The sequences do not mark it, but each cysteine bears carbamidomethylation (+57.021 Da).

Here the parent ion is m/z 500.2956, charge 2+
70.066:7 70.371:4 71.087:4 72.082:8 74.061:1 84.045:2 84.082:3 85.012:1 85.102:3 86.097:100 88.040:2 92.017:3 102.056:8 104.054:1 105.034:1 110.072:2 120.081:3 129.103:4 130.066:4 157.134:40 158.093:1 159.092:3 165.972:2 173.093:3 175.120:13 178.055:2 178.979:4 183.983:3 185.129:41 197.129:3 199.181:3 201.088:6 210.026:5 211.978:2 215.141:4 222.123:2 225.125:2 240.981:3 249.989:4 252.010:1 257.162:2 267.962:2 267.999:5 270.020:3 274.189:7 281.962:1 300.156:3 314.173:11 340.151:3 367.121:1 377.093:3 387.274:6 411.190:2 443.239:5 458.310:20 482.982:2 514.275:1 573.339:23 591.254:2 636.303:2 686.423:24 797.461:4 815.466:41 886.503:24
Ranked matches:
1. LAELDALVR, probability 99%
Modifications: none | Monoisotopic mass: 998.5760 Da | Backbone bonds with an ion: 8 of 8 | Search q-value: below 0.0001 | Order not fixed by the main ion series: none
Peaks accounted for: imm L/I (86.097); y7 (815.466); b2 (185.129); a2 (157.134); y6 (686.423); y8 (886.503); y5 (573.339); y4 (458.310); y1 (175.120); b3 (314.173); imm V (72.082); imm E (102.056); y2 (274.189); internal AE (201.088); y3 (387.274); y7-H2O (797.461); internal LDA (300.156); internal AE-CO (173.093); imm D (88.040); imm E-H2O (84.045); y2-NH3 (257.162); y1-NH3 (158.093)

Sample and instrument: Peptides were produced with trypsin as the protease. The spectra were recorded on Q Exactive.